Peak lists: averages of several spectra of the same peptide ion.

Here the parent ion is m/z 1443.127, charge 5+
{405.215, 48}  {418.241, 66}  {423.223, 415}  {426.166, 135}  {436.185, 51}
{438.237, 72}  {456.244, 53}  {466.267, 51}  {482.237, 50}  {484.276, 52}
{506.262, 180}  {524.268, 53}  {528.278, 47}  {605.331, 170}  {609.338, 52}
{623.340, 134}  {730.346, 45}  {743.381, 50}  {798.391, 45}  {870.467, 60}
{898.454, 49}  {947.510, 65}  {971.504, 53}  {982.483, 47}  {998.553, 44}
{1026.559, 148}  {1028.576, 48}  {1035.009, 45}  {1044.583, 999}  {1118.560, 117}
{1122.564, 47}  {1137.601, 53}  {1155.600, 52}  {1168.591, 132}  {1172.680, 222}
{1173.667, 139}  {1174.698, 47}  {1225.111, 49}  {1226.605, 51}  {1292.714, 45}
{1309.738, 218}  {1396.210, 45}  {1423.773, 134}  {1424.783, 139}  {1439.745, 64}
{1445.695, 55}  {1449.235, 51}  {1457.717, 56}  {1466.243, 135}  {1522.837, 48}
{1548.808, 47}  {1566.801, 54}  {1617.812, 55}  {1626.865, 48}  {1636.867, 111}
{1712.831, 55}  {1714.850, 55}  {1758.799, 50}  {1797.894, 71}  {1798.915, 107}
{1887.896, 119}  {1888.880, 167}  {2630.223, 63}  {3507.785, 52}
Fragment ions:
- y3, 418.241
- y8, 947.510
- y9, 1044.583
- y10, 1172.680
- y11, 1309.738
- y12, 1423.773
- y13, 1522.837
- y14, 1636.867
- y26^2, 1466.243
- y32^3, 1168.591
- b3, 426.166
- y9-H2O, 1026.559
- y11-NH3, 1292.714
- y26-NH3^2, 1457.717
- prec-NH3^5, 1439.745
- internal PEPV, 423.223
- internal PVTVS, 484.276
- internal QTYI, 506.262
- internal PEPVT, 524.268
- internal PSNTK, 528.278
- internal PEPVTV, 623.340
- y10 iso1, 1173.667
- y12 iso1, 1424.783
Proposed peptide: DYFPEPVTVSWNSGALTSGVHTFPAVLQSSGLYSLSSVVTVPSSSLGTQTYIC(+57.02)NVNHKPSNTKVDKR, 0.60

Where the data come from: Fragmentation method: HCD.